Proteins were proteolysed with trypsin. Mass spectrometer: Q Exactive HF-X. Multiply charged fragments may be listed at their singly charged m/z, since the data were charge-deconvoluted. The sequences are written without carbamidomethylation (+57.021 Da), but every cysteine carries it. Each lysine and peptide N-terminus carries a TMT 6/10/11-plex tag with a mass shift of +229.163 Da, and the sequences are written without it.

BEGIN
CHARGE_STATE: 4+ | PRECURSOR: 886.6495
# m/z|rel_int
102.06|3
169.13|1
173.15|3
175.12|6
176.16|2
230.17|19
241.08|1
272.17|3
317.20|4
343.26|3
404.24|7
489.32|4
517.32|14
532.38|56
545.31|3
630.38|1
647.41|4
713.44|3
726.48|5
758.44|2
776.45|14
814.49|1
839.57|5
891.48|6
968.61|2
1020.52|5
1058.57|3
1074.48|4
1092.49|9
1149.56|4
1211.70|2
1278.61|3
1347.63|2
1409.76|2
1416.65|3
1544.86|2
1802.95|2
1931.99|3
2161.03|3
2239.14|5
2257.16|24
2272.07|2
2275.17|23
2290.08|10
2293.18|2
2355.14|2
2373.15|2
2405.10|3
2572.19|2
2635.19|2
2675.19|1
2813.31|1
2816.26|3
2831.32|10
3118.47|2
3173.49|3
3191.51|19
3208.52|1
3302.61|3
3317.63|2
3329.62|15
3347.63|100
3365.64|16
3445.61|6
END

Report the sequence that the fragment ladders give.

At charge 4+, a precursor m/z of 886.6495 gives a neutral mass of 3542.569 Da.

Series: y; read from: C-terminus; start: water plus a proton (19.018):
y1 175.12: +156.10 = R
y2 532.38: +357.26 = K(+229.16)
y3 647.41: +115.03 = D
y4 776.45: +129.04 = E
y5 891.48: +115.03 = D
y6 1020.52: +129.04 = E
y7 1149.56: +129.04 = E
y8 1278.61: +129.05 = E
Going from the last y ion to the whole peptide (MH+): 2264.97 = residues left unassigned

Stepping through the b ions from the N-terminus, beginning from a proton (1.007):
b1 317.20: +316.19 = S with the terminal +229.16
b2 404.24: +87.04 = S
b3 517.32: +113.08 = L/I
b5 713.44: +196.12 = a gap, perhaps P + V
b6 814.49: +101.05 = T
b8 1058.57: +244.08 = a gap, perhaps D + E, or M(+15.99) + P
b10 1544.86: +486.29 = a gap, perhaps E + K(+229.16)
b12 1802.95: +258.09 = perhaps E + E
b13 1931.99: +129.04 = E

The complement of y 1278.61 lies 333.98 from b 1931.99: residues left unassigned

So far the sequence reads SSL[196.12]T[244.08][486.29][258.09]E[333.98]EEEDEDKR, with masses in place of the unread parts. Each L may be isoleucine.

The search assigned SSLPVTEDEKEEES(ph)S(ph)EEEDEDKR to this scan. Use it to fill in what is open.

196.12: PV, 196.121 by calculation
244.08: ED, 244.070 by calculation
486.29: EK(tmt), 486.300 by calculation
258.09: EE, 258.085 by calculation
333.98: S(ph)S(ph), 333.997 by calculation
The peptide's calculated mass is 3542.568 Da.

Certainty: almost certain
Ions assigned:
- y(1), 175.12
- y(2), 532.38
- y(3), 647.41
- y(4), 776.45
- y(5), 891.48
- y(6), 1020.52
- y(7), 1149.56
- y(8), 1278.61
- b(1), 317.20
- b(2), 404.24
- b(3), 517.32
- b(5), 713.44
- b(6), 814.49
- b(8), 1058.57
- b(10), 1544.86
- b(12), 1802.95
- b(13), 1931.99
- y(3)-NH3, 630.38
- y(4)-H2O, 758.44
- y(9)-H3PO4, 1347.63
- a(3), 489.32
- immonium E, 102.06
- cleaved tag, 230.17